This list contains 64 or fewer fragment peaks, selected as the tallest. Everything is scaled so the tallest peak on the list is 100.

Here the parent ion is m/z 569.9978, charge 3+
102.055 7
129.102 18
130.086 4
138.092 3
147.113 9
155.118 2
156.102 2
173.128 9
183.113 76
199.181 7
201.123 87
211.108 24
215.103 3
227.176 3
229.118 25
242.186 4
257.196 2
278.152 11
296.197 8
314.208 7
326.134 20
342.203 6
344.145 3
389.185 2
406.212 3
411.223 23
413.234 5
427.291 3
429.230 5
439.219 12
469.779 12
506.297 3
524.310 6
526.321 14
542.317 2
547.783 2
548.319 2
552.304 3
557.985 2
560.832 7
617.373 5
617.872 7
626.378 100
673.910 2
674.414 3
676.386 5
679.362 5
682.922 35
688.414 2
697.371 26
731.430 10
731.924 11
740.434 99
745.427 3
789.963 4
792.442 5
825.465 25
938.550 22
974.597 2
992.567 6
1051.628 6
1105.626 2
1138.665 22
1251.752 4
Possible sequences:
#1 EVDLISLLKKYQMK: high, 99%
Formula: C78H134N18O22S; Calculated mass: 1706.9641 Da; Error: +4.4 ppm; Intensity explained: 81%; Bond coverage: 12 of 13; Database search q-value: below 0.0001; Protein match: HNH Cas9-type domain-containing protein (Amuc_2010, B2UP49); Residues: 1077-1090; Species: Akkermansia muciniphila; Observed mass: 1706.972 Da
Fragment matches:
147.113	y1
278.152	y2
406.212	y3
697.371	y5
825.465	y6
413.234	y6²⁺
938.550	y7
469.779	y7²⁺
1051.628	y8
526.321	y8²⁺
1138.665	y9
1251.752	y10
626.378	y10²⁺
682.922	y11²⁺
740.434	y12²⁺
789.963	y13²⁺
229.118	b2
344.145	b3
129.102	y1-H2O
130.086	y1-NH3
389.185	y3-NH3
560.832	y9-H2O²⁺
617.373	y10-H2O²⁺
673.910	y11-H2O²⁺
674.414	y11-NH3²⁺
731.430	y12-H2O²⁺
731.924	y12-NH3²⁺
211.108	b2-H2O
326.134	b3-H2O
439.219	b4-H2O
552.304	b5-H2O
102.055	a1
201.123	a2
199.181	int LI-CO
215.103	int VD
227.176	int LI
242.186	int LK
257.196	int KK
296.197	int LIS-H2O
314.208	int LIS
342.203	int DLI
427.291	int LISL
548.319	int KKYQ
617.872	y10-H2O²⁺+i

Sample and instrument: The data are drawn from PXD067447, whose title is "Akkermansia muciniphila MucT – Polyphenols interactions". Sample origin: Akkermansia muciniphila ATCC BAA-835. The sample: strain: MucT (ATCC BAA-835); material: cells; medium: basal medium; treatment: vehicle control; time: 21 h. Proteolysis was carried out with trypsin. MS/MS on Orbitrap Exploris 480, fragmentation by HCD.